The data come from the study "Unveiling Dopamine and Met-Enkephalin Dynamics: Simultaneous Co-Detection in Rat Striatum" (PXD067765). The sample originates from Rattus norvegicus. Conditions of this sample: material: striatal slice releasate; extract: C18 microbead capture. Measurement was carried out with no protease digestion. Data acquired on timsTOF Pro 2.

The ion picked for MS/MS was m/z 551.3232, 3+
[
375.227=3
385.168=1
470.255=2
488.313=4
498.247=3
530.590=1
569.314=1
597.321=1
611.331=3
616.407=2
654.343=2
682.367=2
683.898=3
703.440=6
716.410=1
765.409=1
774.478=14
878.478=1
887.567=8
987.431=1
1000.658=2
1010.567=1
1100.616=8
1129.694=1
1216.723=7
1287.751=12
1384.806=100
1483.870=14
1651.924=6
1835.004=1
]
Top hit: APVPASELLASKILSR
Certainty: confident, 99%
Molecular formula: C74H130N20O22
Calculated mass: 1650.9669 Da
Share of listed intensity explained: 87%
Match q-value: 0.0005
Residues whose order the peaks leave open: A1-P2, L14-R16
Fragment assignments:
ion	m/z
y_3 +LSR	375.227
y_4 +I	488.313
y_5 +K	616.407
y_6 +S	703.440
y_7 +A	774.478
y_8 +L	887.567
y_9 +L	1000.658
y_10 +E	1129.694
y_11 +S	1216.723
y_12 +A	1287.751
y_13 +P	1384.806
y_14 +V	1483.870
b_8	765.409
b_9 +L	878.478
y_13-H2O²⁺	683.898
int PASE	385.168
int PASEL	498.247
int PASELL	611.331